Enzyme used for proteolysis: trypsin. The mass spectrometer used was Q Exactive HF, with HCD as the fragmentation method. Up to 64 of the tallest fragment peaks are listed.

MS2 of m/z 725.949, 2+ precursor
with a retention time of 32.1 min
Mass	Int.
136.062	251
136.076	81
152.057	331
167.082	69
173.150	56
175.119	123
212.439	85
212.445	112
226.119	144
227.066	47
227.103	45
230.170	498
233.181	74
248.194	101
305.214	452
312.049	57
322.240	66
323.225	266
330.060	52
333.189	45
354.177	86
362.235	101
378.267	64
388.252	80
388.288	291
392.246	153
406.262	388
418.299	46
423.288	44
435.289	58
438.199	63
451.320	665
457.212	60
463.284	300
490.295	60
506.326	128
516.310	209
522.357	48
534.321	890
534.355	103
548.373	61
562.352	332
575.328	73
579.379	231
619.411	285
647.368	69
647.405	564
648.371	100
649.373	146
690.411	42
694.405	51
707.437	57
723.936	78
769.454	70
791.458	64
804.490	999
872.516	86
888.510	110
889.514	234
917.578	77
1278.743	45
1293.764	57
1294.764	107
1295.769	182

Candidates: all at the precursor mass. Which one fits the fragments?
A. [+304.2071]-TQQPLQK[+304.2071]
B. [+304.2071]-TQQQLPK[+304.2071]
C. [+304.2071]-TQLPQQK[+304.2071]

Option C: [+304.2071]-TQLPQQK[+304.2071]. b and y ions with a match: 6 for A, 5 for B and 9 for C.

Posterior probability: 99%
Identified fragments:
- y1+, 451.320
- y2+, 579.379
- y3+, 707.437
- y4+, 804.490
- y5+, 917.578
- b1+, 406.262
- b2+, 534.321
- b3+, 647.405
- b5+, 872.516
- y2-NH3+, 562.352
- y3-NH3+, 690.411
- b2-H2O+, 516.310
- a1+, 378.267
- a2+, 506.326
- a3+, 619.411
- int PQ, 226.119
- int PQQ, 354.177
- whole tag, 305.214